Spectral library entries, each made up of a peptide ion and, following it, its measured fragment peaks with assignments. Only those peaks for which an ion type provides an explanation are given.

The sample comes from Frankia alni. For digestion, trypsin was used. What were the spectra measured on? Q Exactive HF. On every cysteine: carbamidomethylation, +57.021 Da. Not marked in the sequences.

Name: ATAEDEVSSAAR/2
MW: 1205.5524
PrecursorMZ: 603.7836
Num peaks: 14
145.097 57 a2
155.081 75 b2-H2O
173.092 93 b2
175.119 65 y1
201.087 16 internal-AE
226.118 51 b3-H2O
246.156 19 y2
404.220 19 y4
491.256 100 y5
590.326 61 y6
719.372 26 y7
834.397 98 y8
963.425 65 y9
1034.468 72 y10
Confidence in the match: 99%

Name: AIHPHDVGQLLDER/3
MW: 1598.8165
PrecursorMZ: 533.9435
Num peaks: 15
157.133 100 a2
175.119 43 y1
185.129 31 b2
304.161 58 y2
322.187 7 b3
336.165 20 b6²⁺
419.186 19 y3
478.242 15 b9²⁺
532.274 26 y4
591.325 7 b11²⁺
645.356 24 y5
671.324 7 b6
699.358 6 y12-H2O²⁺
827.408 8 b8
955.483 13 b9
Confidence in the match: 90%

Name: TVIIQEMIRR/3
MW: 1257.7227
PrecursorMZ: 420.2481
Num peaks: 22
101.071 11 imm(Q)
104.053 7 imm(M)
112.087 3 imm(R-NH3)
173.128 88 a2
175.119 15 y1
185.165 14 internal-VI-CO
199.181 17 internal-II-CO
201.123 19 b2
213.160 5 internal-VI
217.136 10 internal-MI-CO
227.175 4 internal-II
245.134 2 internal-MI
288.175 3 y4²⁺
314.194 4 y2-NH3
408.215 5 y6-NH3²⁺
416.726 13 y6²⁺
473.268 33 y7²⁺
529.810 100 y8²⁺
579.342 7 y9²⁺
687.360 3 y5-NH3
704.390 3 y5
832.443 3 y6
Confidence in the match: 99%

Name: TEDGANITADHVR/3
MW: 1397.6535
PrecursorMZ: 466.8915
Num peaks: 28
101.071 11 internal-GA-CO
102.055 9 imm(E)
129.066 3 internal-GA
159.076 11 internal-AD-CO
173.056 20 internal-DG
173.092 8 internal-TA
175.119 20 y1
186.088 7 internal-AN
187.071 9 internal-AD
203.103 98 a2
213.087 3 b2-H2O
231.098 37 b2
243.108 9 internal-GAN
244.093 15 internal-DGA
274.188 9 y2
349.682 11 y6²⁺
358.137 18 internal-DGAN
411.248 35 y3
454.729 4 y8-NH3²⁺
463.245 7 y8²⁺
526.270 17 y4
584.788 9 y11²⁺
597.310 42 y5
680.346 4 y6-H2O
681.330 7 y6-NH3
698.358 100 y6
811.442 20 y7
925.485 13 y8
Confidence in the match: 99%